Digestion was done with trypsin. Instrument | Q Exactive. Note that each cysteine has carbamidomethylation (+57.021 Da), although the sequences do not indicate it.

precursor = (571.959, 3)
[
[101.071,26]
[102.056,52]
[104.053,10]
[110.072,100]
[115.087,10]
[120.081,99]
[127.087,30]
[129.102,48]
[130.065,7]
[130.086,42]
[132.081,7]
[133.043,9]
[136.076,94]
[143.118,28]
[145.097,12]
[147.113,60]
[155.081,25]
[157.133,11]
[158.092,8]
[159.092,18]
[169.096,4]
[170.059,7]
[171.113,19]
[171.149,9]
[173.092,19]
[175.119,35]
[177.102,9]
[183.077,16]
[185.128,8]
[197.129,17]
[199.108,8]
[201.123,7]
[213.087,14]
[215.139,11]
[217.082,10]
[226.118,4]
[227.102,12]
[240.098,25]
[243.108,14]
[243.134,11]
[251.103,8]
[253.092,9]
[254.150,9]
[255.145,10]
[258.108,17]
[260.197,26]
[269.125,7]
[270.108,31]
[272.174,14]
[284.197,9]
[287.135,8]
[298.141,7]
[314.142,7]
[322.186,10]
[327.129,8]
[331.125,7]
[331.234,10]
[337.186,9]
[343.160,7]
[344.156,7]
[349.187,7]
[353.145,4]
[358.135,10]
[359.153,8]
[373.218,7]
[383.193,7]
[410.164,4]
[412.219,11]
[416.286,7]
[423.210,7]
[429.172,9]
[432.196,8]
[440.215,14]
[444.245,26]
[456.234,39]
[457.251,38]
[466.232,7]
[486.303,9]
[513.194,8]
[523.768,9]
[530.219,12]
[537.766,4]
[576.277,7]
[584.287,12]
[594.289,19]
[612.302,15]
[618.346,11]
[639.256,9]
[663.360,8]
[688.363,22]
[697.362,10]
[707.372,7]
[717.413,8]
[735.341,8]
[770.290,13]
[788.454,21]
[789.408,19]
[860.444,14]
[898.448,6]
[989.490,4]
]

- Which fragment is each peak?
  147.113: y1, 102.056: immonium E, 129.102: y1-18, 130.086: y1-17, 270.108: b3, 127.087: a2, 101.071: immonium Q, 260.197: y2, 155.081: b2, 688.363: y6, 594.289: b7-18, 789.408: y7, 612.302: b7, 860.444: y8, 440.215: b5, 412.219: a5, 358.135: int. DNQ, 331.234: y3, 429.172: int. DNQA, 327.129: b4, 383.193: int. PDGL, 707.372: b8-18, 331.125: int. TDN, 989.490: y9

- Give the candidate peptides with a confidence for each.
  - GPDGLTALEATDNQAIK, probability 99%

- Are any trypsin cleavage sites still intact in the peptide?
  Zero.

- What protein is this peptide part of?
  Myotrophin (Mtpn, P62774), residues 98 to 114.

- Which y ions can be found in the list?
  y1, y2, y3, y6, y7, y8 and y9.

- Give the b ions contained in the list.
  b2, b3, b4, b5 and b7.